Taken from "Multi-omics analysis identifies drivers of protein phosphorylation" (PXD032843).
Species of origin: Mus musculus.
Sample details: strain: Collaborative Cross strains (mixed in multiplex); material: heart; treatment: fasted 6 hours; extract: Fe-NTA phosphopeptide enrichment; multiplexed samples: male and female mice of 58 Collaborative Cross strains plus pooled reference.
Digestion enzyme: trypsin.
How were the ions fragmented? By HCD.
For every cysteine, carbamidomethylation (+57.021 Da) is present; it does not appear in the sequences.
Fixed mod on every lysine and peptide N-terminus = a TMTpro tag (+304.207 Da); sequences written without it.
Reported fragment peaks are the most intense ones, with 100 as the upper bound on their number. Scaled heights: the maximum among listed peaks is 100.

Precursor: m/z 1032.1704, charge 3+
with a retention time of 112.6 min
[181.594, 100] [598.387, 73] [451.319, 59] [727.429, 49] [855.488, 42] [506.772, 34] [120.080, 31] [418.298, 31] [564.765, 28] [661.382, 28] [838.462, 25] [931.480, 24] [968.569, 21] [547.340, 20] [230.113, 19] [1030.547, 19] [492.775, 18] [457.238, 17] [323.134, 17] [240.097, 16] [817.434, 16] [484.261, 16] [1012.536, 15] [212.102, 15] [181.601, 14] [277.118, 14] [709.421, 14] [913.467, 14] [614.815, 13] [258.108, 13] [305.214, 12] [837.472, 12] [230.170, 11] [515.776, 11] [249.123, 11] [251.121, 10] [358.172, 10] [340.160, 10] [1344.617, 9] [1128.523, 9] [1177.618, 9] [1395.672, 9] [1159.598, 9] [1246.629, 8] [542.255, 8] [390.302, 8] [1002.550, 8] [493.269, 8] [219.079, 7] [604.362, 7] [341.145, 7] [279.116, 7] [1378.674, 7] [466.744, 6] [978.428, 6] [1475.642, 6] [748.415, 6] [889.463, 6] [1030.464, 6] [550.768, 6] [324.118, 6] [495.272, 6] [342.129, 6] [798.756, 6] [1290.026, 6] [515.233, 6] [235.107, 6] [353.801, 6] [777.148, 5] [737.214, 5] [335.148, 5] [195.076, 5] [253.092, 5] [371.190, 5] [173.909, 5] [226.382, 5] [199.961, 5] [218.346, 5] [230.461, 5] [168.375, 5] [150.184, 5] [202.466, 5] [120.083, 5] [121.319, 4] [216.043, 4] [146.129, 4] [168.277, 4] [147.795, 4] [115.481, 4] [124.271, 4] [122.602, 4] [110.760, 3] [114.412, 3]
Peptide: IEGGSS(ph)NVFSMFEQTQIQEFK
Probability: 95%
Other possibilities: -
Formula: C122[13C]14H211N28[15N]4O45PS
Bond coverage: 11 of 20
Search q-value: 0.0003
Measured neutral mass: 3093.489 Da
Order not shown by the fragments: S6-V8, F9-Q16
Peak labels: 120.080 = imm F | 212.102 = QT-H2O internal | 219.079 = SM internal | 230.113 = QT internal | 235.107 = FS internal | 240.097 = EQ-H2O internal | 249.123 = FE-CO internal | 251.121 = MF-CO internal | 258.108 = EQ internal | 277.118 = FE internal | 279.116 = MF internal | 305.214 = whole tag | 340.160 = QTQ-H2O internal | 358.172 = QTQ internal | 371.190 = IQE internal | 390.302 = a1 | 418.298 = b1 | 451.319 = y1 | 547.340 = b2 | 598.387 = y2 | 604.362 = b3 | 661.382 = b4 | 709.421 = y3-H2O | 727.429 = y3 | 748.415 = b5 | 817.434 = b6-H3PO4 | 837.472 = y4-H2O | 838.462 = y4-NH3 | 855.488 = y4 | 931.480 = b7-H3PO4 | 968.569 = y5 | 1030.547 = b8-H3PO4 | 1128.523 = b8 | 1177.618 = b9-H3PO4 | 1344.617 = b10-H2O | 1475.642 = b11-H2O